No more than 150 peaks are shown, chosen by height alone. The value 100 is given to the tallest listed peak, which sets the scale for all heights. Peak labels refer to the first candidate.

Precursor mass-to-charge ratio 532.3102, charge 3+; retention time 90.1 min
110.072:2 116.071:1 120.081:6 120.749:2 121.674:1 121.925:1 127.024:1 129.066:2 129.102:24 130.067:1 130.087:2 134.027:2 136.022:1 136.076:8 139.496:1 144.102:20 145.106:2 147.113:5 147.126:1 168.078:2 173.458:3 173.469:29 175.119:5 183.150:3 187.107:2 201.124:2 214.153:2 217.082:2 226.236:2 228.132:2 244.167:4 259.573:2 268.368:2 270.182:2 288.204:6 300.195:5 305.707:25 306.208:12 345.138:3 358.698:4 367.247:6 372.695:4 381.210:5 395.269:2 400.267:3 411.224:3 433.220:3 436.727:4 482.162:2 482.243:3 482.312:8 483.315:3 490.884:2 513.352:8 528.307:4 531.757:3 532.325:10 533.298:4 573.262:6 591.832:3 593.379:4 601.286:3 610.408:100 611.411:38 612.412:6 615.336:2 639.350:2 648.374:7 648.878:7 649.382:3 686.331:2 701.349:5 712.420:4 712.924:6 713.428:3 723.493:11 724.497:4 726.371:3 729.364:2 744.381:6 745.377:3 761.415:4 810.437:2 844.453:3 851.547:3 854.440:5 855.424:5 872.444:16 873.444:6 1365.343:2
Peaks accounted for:
- 147.113: y1
- 244.167: y2
- 400.267: y3
- 513.352: y4
- 610.408: y5
- 305.707: y5++
- 723.493: y6
- 851.547: y7
- 591.832: y10++
- 648.374: y11++
- 300.195: b2
- 528.307: b4
- 615.336: b5
- 744.381: b6
- 372.695: b6++
- 872.444: b7
- 436.727: b7++
- 129.102: y1-H2O
- 130.087: y1-NH3
- 593.379: y5-NH3
- 395.269: b3-H2O
- 726.371: b6-H2O
- 854.440: b7-H2O
- 855.424: b7-NH3
- 217.082: int. SE
- 367.247: int. PLR
- 306.208: y5++ isotope
- 611.411: y5 isotope
- 612.412: y5 2nd isotope
- 648.878: y11++ isotope
- 649.382: y11++ 2nd isotope
- 724.497: y6 isotope
- 873.444: b7 isotope
ID: LK[+58.0055]LDSEQLPLRPK
Match confidence: toss-up
Alternative assignments: none

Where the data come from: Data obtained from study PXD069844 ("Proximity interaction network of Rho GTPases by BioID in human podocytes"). Organism(s): Homo sapiens. Protease for the digest: trypsin. Data acquired on Orbitrap Fusion.